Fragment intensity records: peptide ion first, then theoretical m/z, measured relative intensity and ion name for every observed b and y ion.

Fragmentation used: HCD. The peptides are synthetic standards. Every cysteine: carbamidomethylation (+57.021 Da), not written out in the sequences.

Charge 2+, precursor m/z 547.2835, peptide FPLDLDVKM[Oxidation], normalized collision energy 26
473.749 (999) "y8^2+"
849.439 (366) "y7"
166.053 (268) "y1"
736.355 (257) "y6"
701.350 (203) "b6"
393.217 (198) "y3"
245.128 (192) "b2"
928.514 (152) "b8"
946.491 (106) "y8"
621.328 (104) "y5"
800.419 (102) "b7"
294.148 (98) "y2"
473.239 (76) "b4"
508.244 (67) "y4"
358.213 (67) "b3"
586.324 (26) "b5"
425.223 (24) "y7^2+"

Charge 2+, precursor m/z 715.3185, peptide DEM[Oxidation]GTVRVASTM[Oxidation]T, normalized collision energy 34
267.101 (999) "y2"
245.077 (631) "b2"
975.456 (577) "b9"
392.112 (412) "b3"
1038.525 (395) "y10"
781.387 (299) "y7"
1062.488 (288) "b10"
1163.536 (261) "b11"
368.149 (246) "y3"
805.351 (240) "b7"
880.456 (211) "y8"
120.066 (200) "y1"
904.419 (186) "b8"
403.179 (167) "b7^2+"
488.232 (138) "b9^2+"
455.181 (111) "y4"
981.503 (95) "y9"
452.713 (78) "b8^2+"
449.134 (56) "b4"
625.286 (51) "y6"
491.255 (43) "y9^2+"

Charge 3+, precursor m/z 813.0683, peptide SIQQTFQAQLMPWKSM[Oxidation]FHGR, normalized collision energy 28
990.982 (999) "y16^2+"
1055.011 (654) "y17^2+"
1119.041 (599) "y18^2+"
201.123 (585) "b2"
802.895 (572) "y13^2+"
940.458 (546) "y15^2+"
329.182 (445) "b3"
866.924 (430) "y14^2+"
1161.562 (394) "y9"
175.119 (392) "y1"
581.285 (388) "y9^2+"
767.376 (285) "y12^2+"
646.805 (151) "y10^2+"
1064.509 (122) "y8"
703.347 (96) "y11^2+"
232.140 (94) "y2"
558.288 (84) "b5"

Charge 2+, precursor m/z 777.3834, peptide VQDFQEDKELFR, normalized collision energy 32
1326.632 (999) "y10"
936.479 (597) "y7"
228.134 (585) "b2"
343.161 (564) "b3"
1064.537 (513) "y8"
692.409 (506) "y5"
663.820 (433) "y10^2+"
606.306 (426) "y9^2+"
1211.605 (400) "y9"
807.436 (375) "y6"
727.849 (322) "y11^2+"
435.271 (282) "y3"
175.119 (251) "y1"
564.314 (220) "y4"
322.187 (164) "y2"
532.772 (85) "y8^2+"
490.230 (74) "b4"
1119.495 (40) "b9"
1454.691 (36) "y11"
618.288 (35) "b5"
862.358 (25) "b7"
1232.579 (23) "b10"

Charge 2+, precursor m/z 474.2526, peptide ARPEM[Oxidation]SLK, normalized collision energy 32
147.113 (999) "y1"
688.308 (659) "b6"
801.392 (309) "b7"
228.146 (300) "b2"
454.241 (283) "b4"
301.142 (263) "b5^2+"
720.360 (261) "y6"
260.197 (197) "y2"
601.276 (196) "b5"
344.658 (131) "b6^2+"
360.683 (107) "y6^2+"
347.229 (76) "y3"
494.264 (45) "y4"
312.157 (28) "y5^2+"
623.307 (24) "y5"
438.734 (15) "y7^2+"
401.200 (15) "b7^2+"

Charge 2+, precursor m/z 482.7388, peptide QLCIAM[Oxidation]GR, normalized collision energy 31
450.213 (999) "y4"
723.328 (633) "y6"
563.297 (483) "y5"
379.176 (174) "y3"
232.140 (154) "y2"
242.150 (146) "b2"
175.119 (107) "y1"
362.167 (84) "y6^2+"
402.181 (72) "b3"
836.412 (56) "y7"
282.152 (9) "y5^2+"
225.610 (6) "y4^2+"